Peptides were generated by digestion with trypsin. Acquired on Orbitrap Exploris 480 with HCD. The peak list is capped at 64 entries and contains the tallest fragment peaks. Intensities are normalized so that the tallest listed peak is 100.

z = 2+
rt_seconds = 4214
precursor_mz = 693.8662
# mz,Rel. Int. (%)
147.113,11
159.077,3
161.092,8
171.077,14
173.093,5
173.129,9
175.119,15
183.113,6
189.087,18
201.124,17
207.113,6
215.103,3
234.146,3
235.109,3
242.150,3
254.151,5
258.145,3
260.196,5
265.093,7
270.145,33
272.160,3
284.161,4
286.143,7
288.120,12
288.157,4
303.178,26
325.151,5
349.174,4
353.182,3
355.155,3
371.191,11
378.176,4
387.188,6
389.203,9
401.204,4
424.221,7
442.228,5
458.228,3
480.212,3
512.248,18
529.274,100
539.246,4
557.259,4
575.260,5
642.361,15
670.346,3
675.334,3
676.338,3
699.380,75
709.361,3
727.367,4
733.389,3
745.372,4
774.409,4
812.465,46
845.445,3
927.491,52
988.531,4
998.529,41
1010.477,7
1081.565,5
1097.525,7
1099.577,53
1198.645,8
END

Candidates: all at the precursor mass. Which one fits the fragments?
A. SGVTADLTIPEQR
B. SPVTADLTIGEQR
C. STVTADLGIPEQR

The answer is C. Totals of matched b and y ions: 5 for A, 3 for B and 14 for C.

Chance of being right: 0.99
Matched peaks: 529.27 = y4 | 699.38 = y6 | 1099.58 = y10 | 927.49 = y8 | 812.47 = y7 | 998.53 = y9 | 270.15 = b3-H2O | 303.18 = y2 | 189.09 = b2 | 512.25 = y4-NH3 | 201.12 = internal TV | 175.12 = y1 | 642.36 = y5 | 171.08 = b2-H2O | 288.12 = internal TAD | 371.19 = b4-H2O | 173.13 = internal TV-CO | 389.20 = b4 | 161.09 = a2 | 1198.65 = y11 | 387.19 = internal VTAD | 183.11 = internal TV-H2O | 442.23 = b5-H2O | 173.09 = internal TA | 254.15 = internal VTA-H2O | 1081.57 = y10-H2O | 401.20 = internal TADL | 288.16 = b3 | 557.26 = b6-H2O | 745.37 = b8 | 727.37 = b8-H2O | 670.35 = b7-H2O | 272.16 = internal VTA